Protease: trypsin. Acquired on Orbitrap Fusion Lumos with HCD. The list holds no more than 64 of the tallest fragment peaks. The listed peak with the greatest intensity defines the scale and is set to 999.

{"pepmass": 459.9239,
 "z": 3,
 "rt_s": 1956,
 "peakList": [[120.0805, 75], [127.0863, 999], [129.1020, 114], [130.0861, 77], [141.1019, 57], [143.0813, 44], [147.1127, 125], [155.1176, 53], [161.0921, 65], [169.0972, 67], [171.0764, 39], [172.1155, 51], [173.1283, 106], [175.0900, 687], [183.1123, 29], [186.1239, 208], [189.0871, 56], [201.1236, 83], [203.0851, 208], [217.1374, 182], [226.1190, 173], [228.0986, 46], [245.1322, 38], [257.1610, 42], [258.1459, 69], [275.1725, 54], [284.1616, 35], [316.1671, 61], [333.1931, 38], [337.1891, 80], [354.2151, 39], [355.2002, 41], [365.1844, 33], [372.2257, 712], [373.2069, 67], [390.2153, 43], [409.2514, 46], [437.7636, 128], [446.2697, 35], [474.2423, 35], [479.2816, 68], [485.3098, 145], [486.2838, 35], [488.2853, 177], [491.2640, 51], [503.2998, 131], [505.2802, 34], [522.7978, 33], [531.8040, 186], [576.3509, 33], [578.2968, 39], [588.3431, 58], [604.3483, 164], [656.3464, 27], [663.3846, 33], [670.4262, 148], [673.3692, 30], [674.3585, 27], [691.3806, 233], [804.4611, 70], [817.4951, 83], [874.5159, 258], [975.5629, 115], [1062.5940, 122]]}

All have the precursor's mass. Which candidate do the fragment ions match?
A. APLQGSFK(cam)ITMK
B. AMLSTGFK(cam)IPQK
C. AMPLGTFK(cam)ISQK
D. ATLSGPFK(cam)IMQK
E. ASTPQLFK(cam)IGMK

B, peptide AMLSTGFK(cam)IPQK. For the b and y ions, the match counts are 2 for A, 16 for B, 4 for C, 4 for D and 1 for E.

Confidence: 0.90
Labelled peaks:
147.11 → y1 +K
275.17 → y2 +Q
372.23 → y3 +P
485.31 → y4 +I
670.43 → y5 +K(cam)
817.50 → y6 +F
409.25 → y6^2
874.52 → y7 +G
437.76 → y7^2
975.56 → y8 +T
488.29 → y8^2
1062.59 → y9 +S
531.80 → y9^2
588.34 → y10^2 +L
203.09 → b2 +AM
316.17 → b3 +L
129.10 → y1-H2O
130.09 → y1-NH3
257.16 → y2-H2O
258.15 → y2-NH3
354.22 → y3-H2O
355.20 → y3-NH3
479.28 → y8-H2O^2
522.80 → y9-H2O^2
175.09 → a2
161.09 → internal ST-CO
171.08 → internal ST-H2O
173.13 → internal LS-CO
183.11 → internal LS-H2O
189.09 → internal ST
201.12 → internal LS
217.14 → internal ML-CO
226.12 → internal PQ
245.13 → internal ML
333.19 → internal FK(cam)
390.22 → internal GFK(cam)
491.26 → internal TGFK(cam)
503.30 → internal GFK(cam)I
120.08 → Imm-F